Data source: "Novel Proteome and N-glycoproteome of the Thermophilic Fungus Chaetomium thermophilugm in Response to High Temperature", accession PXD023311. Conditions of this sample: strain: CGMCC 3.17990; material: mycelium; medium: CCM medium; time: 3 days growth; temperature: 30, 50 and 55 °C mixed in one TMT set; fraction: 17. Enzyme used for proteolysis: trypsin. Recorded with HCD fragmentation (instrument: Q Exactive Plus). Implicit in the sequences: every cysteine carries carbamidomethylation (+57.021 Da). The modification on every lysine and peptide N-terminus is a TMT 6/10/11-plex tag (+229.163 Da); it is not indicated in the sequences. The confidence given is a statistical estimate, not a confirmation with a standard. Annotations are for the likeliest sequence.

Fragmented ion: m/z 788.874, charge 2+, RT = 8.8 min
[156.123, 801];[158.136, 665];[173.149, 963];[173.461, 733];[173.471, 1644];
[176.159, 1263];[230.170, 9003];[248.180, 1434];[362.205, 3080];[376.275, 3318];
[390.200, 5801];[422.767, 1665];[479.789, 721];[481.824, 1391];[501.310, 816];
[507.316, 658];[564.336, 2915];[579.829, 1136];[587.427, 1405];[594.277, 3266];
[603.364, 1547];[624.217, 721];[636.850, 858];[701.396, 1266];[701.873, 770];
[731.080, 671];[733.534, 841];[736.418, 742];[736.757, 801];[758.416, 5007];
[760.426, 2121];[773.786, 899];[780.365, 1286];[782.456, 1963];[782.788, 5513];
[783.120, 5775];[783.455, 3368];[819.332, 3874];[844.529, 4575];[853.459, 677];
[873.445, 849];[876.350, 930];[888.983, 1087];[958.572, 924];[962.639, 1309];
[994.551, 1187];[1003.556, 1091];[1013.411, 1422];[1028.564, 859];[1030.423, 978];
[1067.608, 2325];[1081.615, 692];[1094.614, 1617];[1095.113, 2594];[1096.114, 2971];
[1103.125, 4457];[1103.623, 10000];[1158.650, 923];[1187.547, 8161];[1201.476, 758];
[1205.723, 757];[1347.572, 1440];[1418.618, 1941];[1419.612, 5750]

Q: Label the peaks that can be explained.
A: {"376.28": "y1 +K", "507.32": "y2 +M", "564.34": "y3 +G", "701.40": "y4 +H", "758.42": "y5 +G", "873.45": "y6 +D", "1187.55": "y9 +PGC", "594.28": "y9²⁺", "390.20": "b1 +C", "819.33": "b5", "876.35": "b6 +G", "1013.41": "b7 +H", "1201.48": "b9 +GM", "362.21": "a1", "780.37": "parent-NH3²⁺", "624.22": "internal PGCDGH", "230.17": "intact tag"}

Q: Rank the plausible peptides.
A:
1) CPGCDGHGMK (confidence 99%)
Probably co-isolated: KAADNAENETQKK, 3+, precursor 788.46. Ions: y2 733.53, b4 844.53, b5 958.57, y4 962.64, b7 1158.65, y6 1205.72